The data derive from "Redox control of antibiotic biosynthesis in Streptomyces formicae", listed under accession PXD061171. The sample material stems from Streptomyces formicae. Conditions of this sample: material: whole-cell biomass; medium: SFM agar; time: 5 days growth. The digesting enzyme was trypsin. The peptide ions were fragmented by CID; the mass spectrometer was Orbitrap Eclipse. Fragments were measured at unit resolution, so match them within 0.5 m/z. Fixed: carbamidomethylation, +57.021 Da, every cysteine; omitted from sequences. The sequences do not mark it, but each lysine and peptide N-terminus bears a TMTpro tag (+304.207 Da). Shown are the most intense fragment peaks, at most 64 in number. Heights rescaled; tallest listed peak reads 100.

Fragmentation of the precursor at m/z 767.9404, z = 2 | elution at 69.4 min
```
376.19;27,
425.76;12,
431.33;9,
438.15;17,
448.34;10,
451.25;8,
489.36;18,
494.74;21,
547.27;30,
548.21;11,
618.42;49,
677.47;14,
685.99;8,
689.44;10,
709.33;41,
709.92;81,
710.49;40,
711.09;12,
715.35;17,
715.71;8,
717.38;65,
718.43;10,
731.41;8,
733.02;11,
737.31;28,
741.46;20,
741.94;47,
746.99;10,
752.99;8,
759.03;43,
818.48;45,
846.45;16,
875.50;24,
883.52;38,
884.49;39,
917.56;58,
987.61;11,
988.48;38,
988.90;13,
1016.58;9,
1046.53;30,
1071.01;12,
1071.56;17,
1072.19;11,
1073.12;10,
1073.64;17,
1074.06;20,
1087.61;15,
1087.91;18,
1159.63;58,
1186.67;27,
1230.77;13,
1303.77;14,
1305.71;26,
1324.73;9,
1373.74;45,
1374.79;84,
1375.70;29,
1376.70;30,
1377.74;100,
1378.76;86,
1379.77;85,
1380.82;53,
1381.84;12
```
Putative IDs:
#1 ALEAEGLVVSSR | confident
Elemental formula: C60[13C]7H116N16[15N]2O22
Calculated mass: 1533.8687 Da
Precursor error: -1.6 ppm
Matched intensity: 32%
Backbone bonds with an ion: 9 of 11
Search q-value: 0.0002
From protein: Transcriptional regulator, GntR family (KY5_3710c, A0A291QAY7)
Position in protein: 50-61
Organism: Streptomyces formicae
Neutral mass: 1533.866 Da
Stretches of unproven order: S10-R12
What each peak is: 376.19 b1 | 448.34 y4 | 489.36 b2 | 547.27 y5 | 548.21 y5 13C | 618.42 b3 | 689.44 b4 | 717.38 y7 | 718.43 y7 13C | 759.03 p-H2O 2+ | 818.48 b5 | 846.45 y8 | 875.50 b6 | 917.56 y9 | 988.48 b7 | 1046.53 y10 | 1087.61 b8 | 1159.63 y11 | 1186.67 b9